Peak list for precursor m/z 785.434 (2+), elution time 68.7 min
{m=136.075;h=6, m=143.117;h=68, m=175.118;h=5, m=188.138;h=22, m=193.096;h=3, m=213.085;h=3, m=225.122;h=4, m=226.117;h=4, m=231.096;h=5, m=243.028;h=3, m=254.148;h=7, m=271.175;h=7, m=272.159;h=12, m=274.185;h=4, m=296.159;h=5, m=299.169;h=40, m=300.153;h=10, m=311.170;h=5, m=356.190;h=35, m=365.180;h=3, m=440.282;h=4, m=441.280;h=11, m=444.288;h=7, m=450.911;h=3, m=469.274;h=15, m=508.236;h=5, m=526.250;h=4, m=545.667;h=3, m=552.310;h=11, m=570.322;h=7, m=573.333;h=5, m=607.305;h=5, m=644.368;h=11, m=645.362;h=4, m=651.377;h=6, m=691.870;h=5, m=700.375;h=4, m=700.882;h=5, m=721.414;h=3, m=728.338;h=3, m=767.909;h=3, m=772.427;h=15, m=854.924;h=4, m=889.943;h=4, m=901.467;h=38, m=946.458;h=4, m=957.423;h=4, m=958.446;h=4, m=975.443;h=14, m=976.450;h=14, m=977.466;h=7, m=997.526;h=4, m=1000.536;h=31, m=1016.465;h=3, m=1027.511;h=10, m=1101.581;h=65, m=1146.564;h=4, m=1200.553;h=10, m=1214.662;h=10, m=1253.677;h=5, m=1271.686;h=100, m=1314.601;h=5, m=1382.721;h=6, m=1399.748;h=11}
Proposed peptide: [Carbamidomethyl]-IQGLTVEQAEAVVR
Confidence: 85%
Also possible: none in contention
Mods: carbamidomethylation on the N-terminus | Chemical formula: C67H116N20O23 | Explained intensity: 74% | Bonds covered: 12 of 13 | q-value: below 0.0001 | Source protein: Cytoplasmic dynein 1 heavy chain 1 (DYNC1H1, Q14204) | Position in protein: 3924-3937 | Observed mass: 1568.853 Da | Order taken from the database: A11-V12
Peak annotations: 175.118 y1 | 274.185 y2 | 444.288 y4 | 573.333 y5 | 644.368 y6 | 772.427 y7 | 901.467 y8 | 1000.536 y9 | 1101.581 y10 | 1214.662 y11 | 1271.686 y12 | 1399.748 y13 | 700.375 y13^2+ | 299.169 b2 | 356.190 b3 | 469.274 b4 | 570.322 b5 | 997.526 b9 | 1253.677 y12-H2O | 1382.721 y13-NH3 | 552.310 b5-H2O | 651.377 b6-H2O | 143.117 a1 | 271.175 a2 | 441.280 a4 | 254.148 int GLT-H2O | 272.159 int GLT | 300.153 int EAV | 700.882 y13^2+ isotope

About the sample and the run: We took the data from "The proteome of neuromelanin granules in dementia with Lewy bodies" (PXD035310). The analysed material came from Homo sapiens. Proteolysis: trypsin. Acquisition details: instrument Orbitrap Fusion Lumos, fragmentation HCD.